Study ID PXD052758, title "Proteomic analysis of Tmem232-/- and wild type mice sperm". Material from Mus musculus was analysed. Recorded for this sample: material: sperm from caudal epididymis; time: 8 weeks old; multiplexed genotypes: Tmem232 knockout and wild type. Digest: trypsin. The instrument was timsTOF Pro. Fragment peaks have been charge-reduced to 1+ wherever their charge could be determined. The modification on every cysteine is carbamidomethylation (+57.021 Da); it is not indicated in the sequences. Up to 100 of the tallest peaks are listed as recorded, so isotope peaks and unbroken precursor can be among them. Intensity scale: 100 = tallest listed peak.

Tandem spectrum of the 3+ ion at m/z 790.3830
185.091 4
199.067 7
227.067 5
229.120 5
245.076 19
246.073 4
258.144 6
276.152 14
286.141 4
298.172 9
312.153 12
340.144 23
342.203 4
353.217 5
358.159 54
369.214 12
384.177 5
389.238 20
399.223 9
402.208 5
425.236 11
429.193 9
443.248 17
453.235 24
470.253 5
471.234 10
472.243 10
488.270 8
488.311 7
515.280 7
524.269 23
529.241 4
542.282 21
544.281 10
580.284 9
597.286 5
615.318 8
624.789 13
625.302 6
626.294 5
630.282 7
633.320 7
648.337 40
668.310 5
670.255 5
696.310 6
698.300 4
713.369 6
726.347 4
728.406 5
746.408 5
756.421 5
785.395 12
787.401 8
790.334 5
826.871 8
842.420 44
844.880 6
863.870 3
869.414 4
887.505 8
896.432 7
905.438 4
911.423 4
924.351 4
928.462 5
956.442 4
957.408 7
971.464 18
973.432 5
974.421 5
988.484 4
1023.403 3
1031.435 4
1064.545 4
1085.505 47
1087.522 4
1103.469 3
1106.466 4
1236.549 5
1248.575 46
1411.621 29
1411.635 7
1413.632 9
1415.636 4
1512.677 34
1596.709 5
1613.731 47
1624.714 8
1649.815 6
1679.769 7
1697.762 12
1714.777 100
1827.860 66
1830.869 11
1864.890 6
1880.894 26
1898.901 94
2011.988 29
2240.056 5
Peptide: EN[+0.9840]LLALTTTYYNEGHCVLEK (prob. 0.98)
Modifications: deamidation on N2 | Molecular formula: C104H161N25O36S | Mass error: +0.6 ppm | Share of listed intensity explained: 64% | Backbone bonds with an ion: 17 of 19 | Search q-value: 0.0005 | Order not fixed by the main ion series: E1-N2, E19-K20
Peak annotations: 227.067 [b2-H2O], 229.120 [internal-N[+0.9840]L], 245.076 [b2], 258.144 [y2-H2O], 276.152 [y2], 342.203 [internal-N[+0.9840]LL], 358.159 [b3], 389.238 [y3], 453.235 [b4-H2O], 488.311 [y4], 524.269 [b5-H2O], 542.282 [b5], 624.789 [y10++], 648.337 [y5], 756.421 [b7], 785.395 [y6], 842.420 [y7], 905.438 [y15-H2O++], 971.464 [y8], 1085.505 [y9], 1248.575 [y10], 1411.635 [y11], 1512.677 [y12], 1596.709 [y13-NH3], 1613.731 [y13], 1697.762 [y14-NH3], 1714.777 [y14], 1827.860 [y15], 1880.894 [y16-H2O], 1898.901 [y16], 2011.988 [y17]